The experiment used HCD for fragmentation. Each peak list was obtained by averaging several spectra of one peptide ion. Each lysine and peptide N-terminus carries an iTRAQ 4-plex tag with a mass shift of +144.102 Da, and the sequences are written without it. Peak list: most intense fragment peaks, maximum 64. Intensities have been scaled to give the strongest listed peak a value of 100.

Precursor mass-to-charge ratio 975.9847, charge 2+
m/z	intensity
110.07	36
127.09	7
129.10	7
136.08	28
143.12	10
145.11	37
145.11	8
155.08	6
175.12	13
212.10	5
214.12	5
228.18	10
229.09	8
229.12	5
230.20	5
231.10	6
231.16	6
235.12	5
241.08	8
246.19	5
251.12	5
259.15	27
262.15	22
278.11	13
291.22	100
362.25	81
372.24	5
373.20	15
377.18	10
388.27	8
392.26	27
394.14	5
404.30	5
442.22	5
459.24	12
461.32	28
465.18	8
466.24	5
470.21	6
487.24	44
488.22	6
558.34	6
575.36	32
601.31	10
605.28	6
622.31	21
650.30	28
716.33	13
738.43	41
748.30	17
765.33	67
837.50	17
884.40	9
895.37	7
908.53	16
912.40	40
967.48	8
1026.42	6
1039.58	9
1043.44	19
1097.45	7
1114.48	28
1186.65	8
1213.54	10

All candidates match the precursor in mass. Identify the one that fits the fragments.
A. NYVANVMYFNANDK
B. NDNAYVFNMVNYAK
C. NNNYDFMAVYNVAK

The peptide is NNNYDFMAVYNVAK (C). Count the b and y ions that match: 2 for A, 6 for B and 18 for C.

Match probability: 99%
Peaks accounted for:
ion	m/z
y(1)	291.22
y(2)	362.25
y(3)	461.32
y(4)	575.36
y(5)	738.43
y(6)	837.50
y(7)	908.53
y(8)	1039.58
y(9)	1186.65
b(1)	259.15
b(2)	373.20
b(3)	487.24
b(4)	650.30
b(5)	765.33
b(6)	912.40
b(7)	1043.44
b(8)	1114.48
b(9)	1213.54
y(4)-NH3	558.34
b(3)-NH3	470.21
b(5)-NH3	748.30
b(6)-NH3	895.37
b(7)-NH3	1026.42
b(8)-NH3	1097.45
a(1)	231.16
a(3)	459.24
a(4)	622.31
a(6)	884.40
p-NH3 2+	967.48
int(NV)	214.12
int(NN)	229.09
int(NY)	278.11
int(VYN)	377.18
int(DFM)	394.14
int(DFMA)	465.18
imm Y	136.08
intact tag	145.11